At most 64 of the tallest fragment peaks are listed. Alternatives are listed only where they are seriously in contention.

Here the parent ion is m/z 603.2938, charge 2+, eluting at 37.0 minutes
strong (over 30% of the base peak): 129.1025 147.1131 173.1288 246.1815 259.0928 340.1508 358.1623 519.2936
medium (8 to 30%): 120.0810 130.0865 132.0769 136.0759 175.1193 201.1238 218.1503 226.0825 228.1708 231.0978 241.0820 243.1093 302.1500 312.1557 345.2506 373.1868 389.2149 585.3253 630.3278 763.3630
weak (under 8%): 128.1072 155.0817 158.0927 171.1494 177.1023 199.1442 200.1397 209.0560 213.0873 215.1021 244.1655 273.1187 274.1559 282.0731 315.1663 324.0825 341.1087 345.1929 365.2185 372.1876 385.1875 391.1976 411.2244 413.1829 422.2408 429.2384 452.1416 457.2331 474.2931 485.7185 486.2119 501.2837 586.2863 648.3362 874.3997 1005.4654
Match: SINQDEPGFAK 0.99
Modifications: none; Formula: C52H80N14O19; Calculated monoisotopic mass: 1204.5724 Da; Error: +0.5 ppm; Matched intensity: 43%; Bond coverage: 9 of 10; Organism: Treponema denticola; Observed mass: 1204.573 Da; Residues the ladder does not order: S1-I2
Matched peaks: 120.0810 Imm-F, 129.1025 y1-H2O, 130.0865 y1-NH3, 147.1131 y1, 173.1288 a2, 200.1397 y2-H2O, 201.1238 b2, 218.1503 y2, 302.1500 internal-PGF, 315.1663 b3, 365.2185 y3, 373.1868 internal-PGFA, 422.2408 y4, 519.2936 y5, 630.3278 y6-H2O, 648.3362 y6, 763.3630 y7, 874.3997 y8-NH3, 1005.4654 y9

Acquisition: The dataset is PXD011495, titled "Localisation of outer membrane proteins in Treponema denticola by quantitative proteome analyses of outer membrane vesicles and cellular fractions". Source organism: Treponema denticola ATCC 35405. Digestion protease: trypsin. The measurements used Q Exactive as the mass spectrometer and HCD for fragmentation.